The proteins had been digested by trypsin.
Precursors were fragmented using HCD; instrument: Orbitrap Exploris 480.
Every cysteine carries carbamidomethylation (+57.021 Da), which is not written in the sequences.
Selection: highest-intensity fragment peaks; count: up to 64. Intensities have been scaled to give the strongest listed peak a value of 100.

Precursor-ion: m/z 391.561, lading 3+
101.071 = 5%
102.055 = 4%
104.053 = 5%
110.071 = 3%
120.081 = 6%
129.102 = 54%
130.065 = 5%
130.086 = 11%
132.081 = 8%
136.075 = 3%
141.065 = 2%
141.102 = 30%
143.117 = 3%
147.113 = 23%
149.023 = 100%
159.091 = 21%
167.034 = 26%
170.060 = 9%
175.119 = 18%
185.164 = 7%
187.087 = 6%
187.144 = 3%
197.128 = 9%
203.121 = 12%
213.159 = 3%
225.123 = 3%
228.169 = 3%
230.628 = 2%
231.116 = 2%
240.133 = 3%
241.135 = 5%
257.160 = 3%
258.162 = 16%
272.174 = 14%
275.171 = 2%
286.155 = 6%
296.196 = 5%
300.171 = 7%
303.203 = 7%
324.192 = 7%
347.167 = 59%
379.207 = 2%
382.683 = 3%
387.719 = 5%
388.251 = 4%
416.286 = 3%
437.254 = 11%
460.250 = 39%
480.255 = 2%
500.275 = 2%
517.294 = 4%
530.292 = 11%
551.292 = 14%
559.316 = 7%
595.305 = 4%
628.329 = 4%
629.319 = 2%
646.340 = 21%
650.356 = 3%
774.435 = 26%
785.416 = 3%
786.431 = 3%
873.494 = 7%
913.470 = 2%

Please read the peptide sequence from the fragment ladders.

Precursor at m/z 391.561 and 3+, hence neutral mass 1171.661 Da.

The y-ion series, read from the C-terminus, with a start of 19.018 (water plus a proton):
y1 147.113: +128.095 = K
y2 275.171: +128.058 = Q
y3 388.251: +113.080 = L/I
y4 517.294: +129.043 = E
y5 646.340: +129.046 = E
y6 774.435: +128.095 = K
y7 873.494: +99.059 = V
MH+ minus the last y ion: 299.17 = a gap, perhaps L/I + W

b fragments, read from the N-terminus, starting with one proton (1.007):
b2 300.171: +299.164 = a gap, perhaps L/I + W
b 785.416: +485.245 = an unassigned stretch
Mass difference, last b ion to MH+ minus H2O: 369.24 = an unassigned stretch

From these steps alone: [gap 299.164]VKEELQK. Mass does not tell L from I, so L stands for either.

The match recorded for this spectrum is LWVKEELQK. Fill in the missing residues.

299.164 Da is LW, whose residues add up to 299.163.
The whole peptide comes to 1171.660 Da, against 1171.661 measured.

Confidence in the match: high, 99%
Fragment ions: {"y1": 147.113, "y2": 275.171, "y3": 388.251, "y4": 517.294, "y5": 646.340, "y6": 774.435, "y6++": 387.719, "y7": 873.494, "y7++": 437.254, "y8++": 530.292, "b2": 300.171, "b6": 785.416, "y1-H2O": 129.102, "y1-NH3": 130.086, "y2-H2O": 257.160, "y4-NH3": 500.275, "y5-H2O": 628.329, "y5-NH3": 629.319, "y6-NH3++": 379.207, "a2": 272.174, "immonium Q": 101.071, "immonium E": 102.055, "immonium W": 159.091}